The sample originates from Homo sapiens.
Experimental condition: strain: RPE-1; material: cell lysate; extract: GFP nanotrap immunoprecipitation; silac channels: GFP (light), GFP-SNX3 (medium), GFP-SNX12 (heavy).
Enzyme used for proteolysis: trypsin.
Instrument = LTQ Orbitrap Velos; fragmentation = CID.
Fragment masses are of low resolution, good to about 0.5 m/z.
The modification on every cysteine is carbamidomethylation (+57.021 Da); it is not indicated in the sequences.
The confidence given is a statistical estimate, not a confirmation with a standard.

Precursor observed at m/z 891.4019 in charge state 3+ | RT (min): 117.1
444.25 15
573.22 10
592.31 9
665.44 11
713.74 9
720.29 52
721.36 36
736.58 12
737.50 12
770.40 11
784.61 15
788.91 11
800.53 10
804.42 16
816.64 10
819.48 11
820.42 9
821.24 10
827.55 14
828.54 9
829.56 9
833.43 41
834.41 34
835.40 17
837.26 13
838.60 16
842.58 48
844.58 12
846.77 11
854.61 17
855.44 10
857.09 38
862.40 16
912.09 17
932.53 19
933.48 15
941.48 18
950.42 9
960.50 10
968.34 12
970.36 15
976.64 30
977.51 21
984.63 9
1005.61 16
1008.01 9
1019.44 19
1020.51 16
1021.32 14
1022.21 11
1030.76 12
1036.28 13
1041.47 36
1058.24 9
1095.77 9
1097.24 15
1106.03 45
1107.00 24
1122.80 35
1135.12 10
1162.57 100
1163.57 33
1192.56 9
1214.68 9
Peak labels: y4 at 444.25; y5 +E at 573.22; y6 +F at 720.29; y7 +I at 833.43; y8 +V at 932.53; y9 +S at 1019.44; y16++ at 976.64; b4 at 592.31; b12++ at 827.55
Sequence: YWLEEAECR[Label:13C(6)15N(4)]DQYSVIFESGDR[Label:13C(6)15N(4)]
Match probability: 0.80
Runners-up: anything else (prob. 0.20)